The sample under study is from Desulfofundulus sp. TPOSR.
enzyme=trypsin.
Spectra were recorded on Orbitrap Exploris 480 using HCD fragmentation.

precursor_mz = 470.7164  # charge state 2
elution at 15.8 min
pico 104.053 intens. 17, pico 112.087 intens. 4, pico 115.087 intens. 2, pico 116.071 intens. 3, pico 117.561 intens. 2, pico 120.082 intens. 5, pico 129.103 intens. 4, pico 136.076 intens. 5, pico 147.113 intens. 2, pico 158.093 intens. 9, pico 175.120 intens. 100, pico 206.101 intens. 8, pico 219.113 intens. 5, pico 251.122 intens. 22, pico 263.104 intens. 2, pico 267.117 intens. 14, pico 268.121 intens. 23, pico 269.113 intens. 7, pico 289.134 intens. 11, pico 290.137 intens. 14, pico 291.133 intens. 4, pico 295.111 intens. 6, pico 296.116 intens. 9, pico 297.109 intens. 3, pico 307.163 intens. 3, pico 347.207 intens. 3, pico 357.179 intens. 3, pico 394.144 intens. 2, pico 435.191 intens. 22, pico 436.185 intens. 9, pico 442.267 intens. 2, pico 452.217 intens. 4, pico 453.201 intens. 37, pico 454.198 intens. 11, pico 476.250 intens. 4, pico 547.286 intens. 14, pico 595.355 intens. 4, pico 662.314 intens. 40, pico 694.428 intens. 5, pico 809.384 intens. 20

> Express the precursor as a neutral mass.
Computed: 939.418 Da. Method: (m/z − 1.00728) × 2.

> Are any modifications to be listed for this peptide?
Nope.

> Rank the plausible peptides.
MFDAETAR (0.99)

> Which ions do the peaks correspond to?
104.05,Imm-M
112.09,Imm-R-NH3
120.08,Imm-F
158.09,y1-NH3
175.12,y1
251.12,a2
263.10,FD internal
347.21,y3
394.14,b3
476.25,y4
547.29,y5
662.31,y6
809.38,y7

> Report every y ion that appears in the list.
y1, y3, y4, y5, y6 and y7.

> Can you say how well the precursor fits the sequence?
Taking 470.7133 as the calculated m/z, the error equals +6.6 ppm.